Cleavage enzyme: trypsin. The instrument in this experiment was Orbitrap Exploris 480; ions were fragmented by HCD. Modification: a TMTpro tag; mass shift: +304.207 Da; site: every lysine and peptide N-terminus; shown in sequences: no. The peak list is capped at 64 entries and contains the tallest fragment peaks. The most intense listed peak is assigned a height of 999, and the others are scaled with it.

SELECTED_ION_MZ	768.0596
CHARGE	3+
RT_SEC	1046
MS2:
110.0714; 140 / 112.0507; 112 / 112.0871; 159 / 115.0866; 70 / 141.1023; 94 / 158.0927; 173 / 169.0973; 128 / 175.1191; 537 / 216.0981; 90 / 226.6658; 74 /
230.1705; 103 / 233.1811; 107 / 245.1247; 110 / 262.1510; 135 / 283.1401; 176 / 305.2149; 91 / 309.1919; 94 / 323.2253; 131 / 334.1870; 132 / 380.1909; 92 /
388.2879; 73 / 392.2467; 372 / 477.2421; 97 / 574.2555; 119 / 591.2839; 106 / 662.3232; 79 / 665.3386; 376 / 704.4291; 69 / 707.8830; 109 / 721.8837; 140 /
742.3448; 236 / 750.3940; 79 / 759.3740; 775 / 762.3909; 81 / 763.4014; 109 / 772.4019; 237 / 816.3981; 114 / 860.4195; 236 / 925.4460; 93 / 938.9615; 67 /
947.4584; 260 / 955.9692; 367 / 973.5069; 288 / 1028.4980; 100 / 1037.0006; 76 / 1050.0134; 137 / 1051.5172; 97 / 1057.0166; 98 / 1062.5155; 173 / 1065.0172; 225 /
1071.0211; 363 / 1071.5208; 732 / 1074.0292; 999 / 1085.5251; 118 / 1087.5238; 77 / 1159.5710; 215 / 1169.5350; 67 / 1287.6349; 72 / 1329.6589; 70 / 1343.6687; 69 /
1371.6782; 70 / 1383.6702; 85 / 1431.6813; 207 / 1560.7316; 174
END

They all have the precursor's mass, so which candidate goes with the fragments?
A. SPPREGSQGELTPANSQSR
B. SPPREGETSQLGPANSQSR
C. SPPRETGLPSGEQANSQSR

Answer: A (SPPREGSQGELTPANSQSR).

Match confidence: 0.99
Matched peaks: 112.0871 is imm. R-NH3 | 141.1023 is int. PA-CO | 158.0927 is y1-NH3 | 169.0973 is int. PA | 175.1191 is y1 | 216.0981 is int. SQ | 245.1247 is y2-NH3 | 262.1510 is y2 | 283.1401 is int. PAN | 305.2149 is intact tag | 380.1909 is y7 2+ | 392.2467 is b1 | 477.2421 is y4 | 574.2555 is y5-NH3 | 591.2839 is y5 | 662.3232 is y6 | 665.3386 is b10 2+ | 721.8837 is b11 2+ | 742.3448 is y7-NH3 | 759.3740 is y7 | 762.3909 is precursor-NH3 3+ | 763.4014 is b12-H2O 2+ | 772.4019 is b12 2+ | 860.4195 is y8 | 947.4584 is y18-NH3 2+ | 955.9692 is y18 2+ | 973.5069 is y9 | 1085.5251 is y10-NH3 | 1159.5710 is y11 | 1287.6349 is y12 | 1431.6813 is y14 | 1560.7316 is y15